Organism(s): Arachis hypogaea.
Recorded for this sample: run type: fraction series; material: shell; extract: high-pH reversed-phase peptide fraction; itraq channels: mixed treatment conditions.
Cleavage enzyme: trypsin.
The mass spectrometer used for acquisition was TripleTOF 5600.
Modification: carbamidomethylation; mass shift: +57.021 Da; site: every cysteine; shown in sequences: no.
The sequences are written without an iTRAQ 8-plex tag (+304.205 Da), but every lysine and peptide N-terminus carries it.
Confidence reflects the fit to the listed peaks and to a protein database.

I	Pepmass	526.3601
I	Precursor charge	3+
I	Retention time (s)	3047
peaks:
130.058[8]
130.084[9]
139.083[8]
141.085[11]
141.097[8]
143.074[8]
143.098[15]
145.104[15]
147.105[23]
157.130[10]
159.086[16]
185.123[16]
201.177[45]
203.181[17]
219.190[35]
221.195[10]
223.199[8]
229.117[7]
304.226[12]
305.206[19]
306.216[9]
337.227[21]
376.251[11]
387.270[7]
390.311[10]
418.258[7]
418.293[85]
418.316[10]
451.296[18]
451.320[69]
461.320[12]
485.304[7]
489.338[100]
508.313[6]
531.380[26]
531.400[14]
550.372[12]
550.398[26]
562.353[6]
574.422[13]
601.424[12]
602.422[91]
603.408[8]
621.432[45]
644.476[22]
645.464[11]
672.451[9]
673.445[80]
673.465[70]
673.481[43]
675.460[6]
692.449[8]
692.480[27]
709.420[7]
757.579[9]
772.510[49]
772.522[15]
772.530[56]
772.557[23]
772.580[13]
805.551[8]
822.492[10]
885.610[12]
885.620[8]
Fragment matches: [(451.32, "y1"), (550.40, "y2"), (621.43, "y3"), (692.45, "y4"), (805.55, "y5"), (418.29, "b1"), (489.34, "b2"), (602.42, "b3"), (673.47, "b4"), (772.52, "b5"), (885.61, "b6"), (390.31, "a1"), (574.42, "a3"), (645.46, "a4")]
Match: LALAVLAAVK
Match confidence: very strong, 99%
Error: +3.0 ppm
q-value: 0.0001
Neutral mass: 1576.058 Da
Order taken from the database: none